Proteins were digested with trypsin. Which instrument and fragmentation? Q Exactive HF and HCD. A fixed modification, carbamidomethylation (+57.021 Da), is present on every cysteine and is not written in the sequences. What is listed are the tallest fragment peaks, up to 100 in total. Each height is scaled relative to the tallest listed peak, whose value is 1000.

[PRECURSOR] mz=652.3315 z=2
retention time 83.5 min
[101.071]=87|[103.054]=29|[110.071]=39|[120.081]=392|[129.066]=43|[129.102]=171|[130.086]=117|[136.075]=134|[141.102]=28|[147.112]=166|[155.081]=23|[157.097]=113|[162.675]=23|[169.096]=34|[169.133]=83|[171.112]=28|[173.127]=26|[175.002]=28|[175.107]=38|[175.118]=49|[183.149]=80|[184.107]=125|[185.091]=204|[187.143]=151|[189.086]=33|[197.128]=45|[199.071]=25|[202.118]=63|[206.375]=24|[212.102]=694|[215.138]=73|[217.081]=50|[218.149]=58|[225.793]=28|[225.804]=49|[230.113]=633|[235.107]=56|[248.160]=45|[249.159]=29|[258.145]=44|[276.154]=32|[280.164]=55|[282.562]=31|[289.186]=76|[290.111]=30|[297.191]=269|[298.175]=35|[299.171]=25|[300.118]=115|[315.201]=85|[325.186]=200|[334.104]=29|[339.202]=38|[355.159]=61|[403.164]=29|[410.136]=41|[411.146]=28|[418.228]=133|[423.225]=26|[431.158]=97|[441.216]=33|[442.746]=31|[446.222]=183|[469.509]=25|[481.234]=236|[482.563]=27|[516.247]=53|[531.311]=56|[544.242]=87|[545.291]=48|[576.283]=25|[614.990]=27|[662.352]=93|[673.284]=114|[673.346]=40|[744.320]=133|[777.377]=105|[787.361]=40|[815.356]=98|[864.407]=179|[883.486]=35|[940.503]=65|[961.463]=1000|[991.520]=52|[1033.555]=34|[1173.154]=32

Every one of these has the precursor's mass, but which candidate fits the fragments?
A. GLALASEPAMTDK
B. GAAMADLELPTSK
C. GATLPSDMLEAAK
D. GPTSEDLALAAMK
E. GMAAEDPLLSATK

C, that is, GATLPSDMLEAAK. Matched b and y ion counts: 2 for A, 2 for B, 12 for C, 2 for D and 2 for E.

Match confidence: 99%
Ion assignments: 101.071 a2 | 129.066 b2 | 129.102 y1-H2O | 130.086 y1-NH3 | 147.112 y1 | 157.097 internal-PS-CO | 185.091 internal-PS | 187.143 internal-TL-CO | 197.128 internal-TL-H2O | 202.118 a3 | 212.102 b3-H2O | 215.138 internal-TL | 218.149 y2 | 230.113 b3 | 280.164 internal-LPS-H2O | 289.186 y3 | 298.175 internal-LPS | 300.118 internal-PSD | 325.186 b4-H2O | 334.104 internal-SDM | 418.228 y4 | 431.158 internal-PSDM | 481.234 y9++ | 531.311 y5 | 544.242 internal-PSDML | 662.352 y6 | 673.284 internal-PSDMLE | 777.377 y7 | 864.407 y8 | 961.463 y9